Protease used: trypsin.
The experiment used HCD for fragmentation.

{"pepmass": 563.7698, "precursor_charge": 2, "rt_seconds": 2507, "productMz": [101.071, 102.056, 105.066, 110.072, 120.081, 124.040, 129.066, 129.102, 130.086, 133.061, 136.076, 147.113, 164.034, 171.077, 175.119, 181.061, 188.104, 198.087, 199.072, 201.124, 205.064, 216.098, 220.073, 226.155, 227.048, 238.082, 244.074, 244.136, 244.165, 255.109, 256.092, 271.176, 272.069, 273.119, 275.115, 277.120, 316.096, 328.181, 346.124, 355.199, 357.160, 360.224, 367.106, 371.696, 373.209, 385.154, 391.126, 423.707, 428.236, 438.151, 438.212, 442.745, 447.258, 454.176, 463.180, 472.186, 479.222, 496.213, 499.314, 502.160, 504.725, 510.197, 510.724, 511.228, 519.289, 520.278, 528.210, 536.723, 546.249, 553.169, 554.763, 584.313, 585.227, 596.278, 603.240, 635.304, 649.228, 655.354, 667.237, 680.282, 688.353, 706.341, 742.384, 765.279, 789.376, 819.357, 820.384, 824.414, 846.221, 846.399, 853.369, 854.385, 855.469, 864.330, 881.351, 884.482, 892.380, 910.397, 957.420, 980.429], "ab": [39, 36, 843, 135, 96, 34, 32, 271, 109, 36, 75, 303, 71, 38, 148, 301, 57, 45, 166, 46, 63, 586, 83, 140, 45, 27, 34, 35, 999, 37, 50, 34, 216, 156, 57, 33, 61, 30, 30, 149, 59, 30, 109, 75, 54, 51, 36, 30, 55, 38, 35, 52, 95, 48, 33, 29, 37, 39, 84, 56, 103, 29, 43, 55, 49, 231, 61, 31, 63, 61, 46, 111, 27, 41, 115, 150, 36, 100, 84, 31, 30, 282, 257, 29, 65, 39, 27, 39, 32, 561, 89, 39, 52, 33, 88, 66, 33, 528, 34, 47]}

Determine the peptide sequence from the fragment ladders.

In neutral form, the 2+ precursor at m/z 563.7698 has a mass of 1125.525 Da.

Take water plus a proton (19.018) as the start and read the y series from the C-terminus:
y1 147.113: +128.095 = K
y3 360.224: +213.111 = perhaps G + R, or N + V (order unknown)
y4 447.258: +87.034 = S
y5 584.313: +137.055 = H
y6 655.354: +71.041 = A
y7 742.384: +87.030 = S
y8 855.469: +113.085 = L/I
Difference between MH+ and the last y ion: 271.06 = a gap (residues unknown)

With a proton (1.007) as the starting point, the b ladder from the N-terminus reads:
b ion 272.069: +271.062 = a gap (residues unknown)
b ion 385.154: +113.085 = L/I
b ion 472.186: +87.032 = S
b ion 680.282: +208.096 = perhaps A + H (order unknown)
b ion 881.351: +201.069 = perhaps N + S (order unknown)
b ion 980.429: +99.078 = V
From the final b ion to the whole peptide (MH+ minus water): 128.09 = K

The complement of y 360.224 lies 114.04 from b 881.351: N

Partial sequence: [gap 271.062]LSAHSNVK. I and L are not distinguished.

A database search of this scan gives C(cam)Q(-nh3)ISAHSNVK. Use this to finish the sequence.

C(cam)Q(-nh3) weighs 271.063, for the gap of 271.062.
Peptide mass: 1125.524 Da (calculated).

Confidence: strong
What each peak is:
  110.07 H immonium
  129.10 y1-H2O+
  130.09 y1-NH3+
  147.11 y1+
  244.07 a2+
  272.07 b2+
  328.18 y6++
  357.16 a3+
  360.22 y3+
  371.70 y7++
  385.15 b3+
  428.24 y8++
  447.26 y4+
  454.18 b4-H2O+
  472.19 b4+
  554.76 parent-H2O++
  584.31 y5+
  655.35 y6+
  680.28 b6+
  742.38 y7+
  855.47 y8+
  864.33 b8-NH3+
  881.35 b8+
  980.43 b9+